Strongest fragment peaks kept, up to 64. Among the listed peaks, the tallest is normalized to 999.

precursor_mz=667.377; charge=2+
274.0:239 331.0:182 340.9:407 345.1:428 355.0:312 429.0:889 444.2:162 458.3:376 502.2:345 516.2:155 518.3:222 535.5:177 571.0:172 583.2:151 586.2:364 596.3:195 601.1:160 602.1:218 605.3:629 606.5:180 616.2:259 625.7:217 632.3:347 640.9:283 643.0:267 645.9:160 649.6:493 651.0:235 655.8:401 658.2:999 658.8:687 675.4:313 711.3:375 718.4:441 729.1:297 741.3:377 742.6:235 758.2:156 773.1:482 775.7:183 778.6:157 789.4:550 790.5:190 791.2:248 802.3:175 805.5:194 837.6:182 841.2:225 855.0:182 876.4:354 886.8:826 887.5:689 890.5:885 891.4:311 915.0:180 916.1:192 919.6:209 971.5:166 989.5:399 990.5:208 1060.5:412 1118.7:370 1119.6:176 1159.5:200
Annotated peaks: 274.0 y2 +VR, 345.1 y3 +A, 458.3 y4 +L, 605.3 y5 +F, 718.4 y6 +L, 789.4 y7 +A, 890.5 y8 +T, 502.2 y9 2+ +L, 1118.7 y10 +D, 331.0 b3 +SQD, 444.2 b4 +L, 616.2 b6 +TA, 876.4 b8 +LF, 989.5 b9 +L, 1060.5 b10 +A, 1159.5 b11 +V, 971.5 b9-H2O, 658.2 precursor-H2O 2+, 790.5 y7 isotope, 891.4 y8 isotope, 990.5 b9 isotope, 1119.6 y10 isotope
Peptide matches: {"SQDLTALFLAVR": "65%", "SQEVTAIFLAVR": "30%"}
Another sequence also explains some of the peaks.
Measured neutral mass: 1332.739 Da

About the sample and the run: Digest: trypsin. Tandem mass spectra were obtained by CID. Fragment m/z values are accurate only to about 0.5.